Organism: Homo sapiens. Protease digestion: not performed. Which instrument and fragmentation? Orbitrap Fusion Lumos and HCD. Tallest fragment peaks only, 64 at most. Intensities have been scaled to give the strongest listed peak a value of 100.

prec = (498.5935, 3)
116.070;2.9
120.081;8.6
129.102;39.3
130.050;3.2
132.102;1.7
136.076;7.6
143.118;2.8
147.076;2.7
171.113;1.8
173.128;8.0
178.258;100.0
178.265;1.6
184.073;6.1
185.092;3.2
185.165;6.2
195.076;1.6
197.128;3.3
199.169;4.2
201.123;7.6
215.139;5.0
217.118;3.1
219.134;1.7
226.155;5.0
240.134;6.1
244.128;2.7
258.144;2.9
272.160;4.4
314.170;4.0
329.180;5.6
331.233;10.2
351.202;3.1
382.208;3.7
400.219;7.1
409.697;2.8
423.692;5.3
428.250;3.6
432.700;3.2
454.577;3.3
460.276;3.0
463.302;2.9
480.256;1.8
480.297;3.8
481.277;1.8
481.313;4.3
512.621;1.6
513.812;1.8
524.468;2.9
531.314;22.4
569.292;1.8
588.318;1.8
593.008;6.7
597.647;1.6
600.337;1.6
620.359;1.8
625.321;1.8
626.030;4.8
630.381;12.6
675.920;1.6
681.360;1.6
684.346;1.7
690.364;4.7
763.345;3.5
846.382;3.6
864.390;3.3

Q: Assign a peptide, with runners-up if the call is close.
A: NPKFM(+15.99)ETVAEKAL
Chance of being right: 0.99

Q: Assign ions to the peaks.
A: imm(F) = 120.081, y1 = 132.102, b2-NH3 = 195.076, int TVA = 272.160, int AEK = 329.180, y3 = 331.233, int AEKA = 400.219, b7-H2O++ = 423.692, int VAEK = 428.250, b7++ = 432.700, y4 = 460.276, y5 = 531.314, y6 = 630.381, y12-H2O++ = 681.360, y12++ = 690.364, b6 = 763.345, b7-H2O = 846.382, b7 = 864.390

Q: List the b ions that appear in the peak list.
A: b6 and b7.

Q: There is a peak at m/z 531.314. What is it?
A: m/z: 531.314 | Ion: y5 | Description: the last 5 residues (AEKAL), charge 1+

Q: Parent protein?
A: Clusterin (CLU, P10909), residues 427 to 439.

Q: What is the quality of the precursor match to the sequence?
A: m/z calculated: 498.5938. Resulting error: -0.6 ppm.